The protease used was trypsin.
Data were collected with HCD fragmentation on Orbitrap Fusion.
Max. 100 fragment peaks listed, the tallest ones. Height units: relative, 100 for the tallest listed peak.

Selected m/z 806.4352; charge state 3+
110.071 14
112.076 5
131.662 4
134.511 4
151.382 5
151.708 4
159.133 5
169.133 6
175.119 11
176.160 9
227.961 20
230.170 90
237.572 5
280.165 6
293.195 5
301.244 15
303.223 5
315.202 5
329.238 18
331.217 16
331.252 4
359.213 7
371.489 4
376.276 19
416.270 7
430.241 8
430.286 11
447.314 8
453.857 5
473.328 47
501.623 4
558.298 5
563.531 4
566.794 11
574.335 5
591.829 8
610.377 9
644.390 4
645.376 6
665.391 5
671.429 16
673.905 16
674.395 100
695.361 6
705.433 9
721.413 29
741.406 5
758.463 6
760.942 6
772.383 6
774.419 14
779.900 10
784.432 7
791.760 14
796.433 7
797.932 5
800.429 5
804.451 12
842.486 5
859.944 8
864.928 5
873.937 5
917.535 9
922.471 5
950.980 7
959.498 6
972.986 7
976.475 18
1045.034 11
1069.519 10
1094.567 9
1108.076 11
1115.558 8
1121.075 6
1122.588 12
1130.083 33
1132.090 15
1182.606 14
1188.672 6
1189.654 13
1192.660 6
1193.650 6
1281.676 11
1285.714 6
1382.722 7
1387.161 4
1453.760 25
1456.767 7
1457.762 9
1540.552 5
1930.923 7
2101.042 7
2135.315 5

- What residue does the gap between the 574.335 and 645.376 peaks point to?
  Measured gap 71.041 versus residue mass 71.037: a match to alanine (A).

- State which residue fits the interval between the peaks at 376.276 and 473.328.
  With a residue mass of 97.053, proline (P) matches the gap of 97.052.

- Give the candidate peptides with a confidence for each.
  (tmt)-VSSAAESDRPVTETSPTPK(tmt) - 0.99

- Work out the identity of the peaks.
  whole tag: 230.170
y2: 473.328
y11²⁺: 721.413
y1: 376.276
b8: 976.475
b1: 329.238
y4: 671.429
a1: 301.244
b6: 774.419
y18²⁺: 1045.034
b9²⁺: 566.794
b13²⁺: 779.900
b9-NH3: 1115.558
b2: 416.270
b17²⁺: 972.986
y10: 1285.714
y5: 758.463
b5: 645.376
y9: 1188.672
p-H2O³⁺: 800.429
b15-H2O²⁺: 864.928
y6-NH3: 842.486
b4: 574.335
b15²⁺: 873.937
b16²⁺: 922.471

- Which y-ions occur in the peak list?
  y1, y2, y4, y5, y9, y10, y11 and y18.

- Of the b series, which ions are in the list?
  b1, b2, b4, b5, b6, b8, b9, b13, b15, b16 and b17.

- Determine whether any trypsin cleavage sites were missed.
  There are none.

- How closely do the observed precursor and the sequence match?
  Calculation gives m/z 806.4357, hence an error of -0.6 ppm.